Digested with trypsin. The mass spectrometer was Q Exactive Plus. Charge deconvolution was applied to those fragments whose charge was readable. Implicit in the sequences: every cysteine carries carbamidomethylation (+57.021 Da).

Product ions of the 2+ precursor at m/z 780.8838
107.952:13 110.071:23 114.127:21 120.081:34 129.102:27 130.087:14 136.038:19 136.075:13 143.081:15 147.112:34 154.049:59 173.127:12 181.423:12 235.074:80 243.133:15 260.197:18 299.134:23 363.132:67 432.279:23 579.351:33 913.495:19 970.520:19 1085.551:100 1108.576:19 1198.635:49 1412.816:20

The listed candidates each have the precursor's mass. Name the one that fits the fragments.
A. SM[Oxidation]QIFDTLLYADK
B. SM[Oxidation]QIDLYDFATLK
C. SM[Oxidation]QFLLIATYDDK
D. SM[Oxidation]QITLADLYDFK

Answer: B
Matched b and y fragment ions: 5 for A, 9 for B, 4 for C and 5 for D.

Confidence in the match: high, 99%
Explained peaks: y9 at 1085.551, b2 at 235.074, b3 at 363.132, y10 at 1198.635, Imm-F at 120.081, y1 at 147.112, y5 at 579.351, y1-18 at 129.102, y4 at 432.279, b3-64 at 299.134, y8 at 970.520, y2 at 260.197, y1-17 at 130.087, Imm-Y at 136.075